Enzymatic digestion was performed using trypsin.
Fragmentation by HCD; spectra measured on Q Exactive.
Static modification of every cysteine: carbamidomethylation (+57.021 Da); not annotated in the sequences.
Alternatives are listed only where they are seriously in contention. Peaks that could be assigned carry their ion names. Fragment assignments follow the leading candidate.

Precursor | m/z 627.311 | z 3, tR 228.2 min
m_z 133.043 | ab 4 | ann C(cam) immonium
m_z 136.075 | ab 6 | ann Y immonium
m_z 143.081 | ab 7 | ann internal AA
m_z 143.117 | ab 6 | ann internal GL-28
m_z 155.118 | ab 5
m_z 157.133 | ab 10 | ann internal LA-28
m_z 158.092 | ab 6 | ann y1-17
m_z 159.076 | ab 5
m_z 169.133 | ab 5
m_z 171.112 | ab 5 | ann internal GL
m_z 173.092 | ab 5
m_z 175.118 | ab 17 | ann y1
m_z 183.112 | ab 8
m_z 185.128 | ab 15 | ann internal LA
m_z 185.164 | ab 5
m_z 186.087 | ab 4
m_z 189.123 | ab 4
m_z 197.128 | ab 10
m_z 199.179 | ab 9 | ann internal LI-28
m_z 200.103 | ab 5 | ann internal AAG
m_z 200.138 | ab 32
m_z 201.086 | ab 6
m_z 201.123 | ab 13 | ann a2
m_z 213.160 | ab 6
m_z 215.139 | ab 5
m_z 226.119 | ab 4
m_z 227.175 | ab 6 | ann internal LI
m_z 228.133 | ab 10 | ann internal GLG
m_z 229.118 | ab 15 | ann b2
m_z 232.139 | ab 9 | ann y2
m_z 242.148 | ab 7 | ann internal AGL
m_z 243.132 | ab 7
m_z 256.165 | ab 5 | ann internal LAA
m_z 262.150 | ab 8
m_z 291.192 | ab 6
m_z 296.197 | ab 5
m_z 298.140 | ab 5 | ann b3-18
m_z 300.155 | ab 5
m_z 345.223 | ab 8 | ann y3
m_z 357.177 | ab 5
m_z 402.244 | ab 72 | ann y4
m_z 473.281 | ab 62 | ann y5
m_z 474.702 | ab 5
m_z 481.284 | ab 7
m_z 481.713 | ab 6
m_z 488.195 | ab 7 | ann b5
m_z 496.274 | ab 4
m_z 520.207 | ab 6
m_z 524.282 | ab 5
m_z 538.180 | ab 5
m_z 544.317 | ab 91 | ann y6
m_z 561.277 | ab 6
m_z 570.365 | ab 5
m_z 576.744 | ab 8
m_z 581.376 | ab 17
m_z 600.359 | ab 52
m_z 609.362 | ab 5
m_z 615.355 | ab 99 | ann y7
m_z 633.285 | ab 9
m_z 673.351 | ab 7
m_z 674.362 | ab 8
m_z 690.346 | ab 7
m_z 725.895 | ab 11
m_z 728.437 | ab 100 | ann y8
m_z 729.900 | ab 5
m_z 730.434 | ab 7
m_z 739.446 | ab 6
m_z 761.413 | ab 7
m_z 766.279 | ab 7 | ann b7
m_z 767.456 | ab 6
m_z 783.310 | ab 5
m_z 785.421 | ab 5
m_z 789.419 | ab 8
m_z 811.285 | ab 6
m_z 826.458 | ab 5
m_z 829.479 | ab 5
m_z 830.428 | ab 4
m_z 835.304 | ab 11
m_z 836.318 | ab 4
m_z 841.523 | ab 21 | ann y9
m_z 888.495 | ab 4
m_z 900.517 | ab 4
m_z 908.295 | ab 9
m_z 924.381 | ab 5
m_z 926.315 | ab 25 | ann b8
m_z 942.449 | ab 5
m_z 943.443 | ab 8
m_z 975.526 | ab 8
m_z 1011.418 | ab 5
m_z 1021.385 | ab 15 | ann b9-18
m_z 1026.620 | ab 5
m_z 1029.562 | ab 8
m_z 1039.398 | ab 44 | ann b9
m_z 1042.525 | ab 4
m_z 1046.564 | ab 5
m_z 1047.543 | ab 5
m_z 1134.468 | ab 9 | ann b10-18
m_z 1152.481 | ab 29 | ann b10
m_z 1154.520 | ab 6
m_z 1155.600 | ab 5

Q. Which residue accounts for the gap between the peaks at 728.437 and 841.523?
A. The match is leucine or isoleucine (L/I): gap 113.086, residue mass 113.084.

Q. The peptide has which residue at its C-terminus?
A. Arginine, R.

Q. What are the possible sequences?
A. LDSGDYDCLILAAAGLGR [99%]

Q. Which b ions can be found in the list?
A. b2, b5, b7, b8, b9 and b10.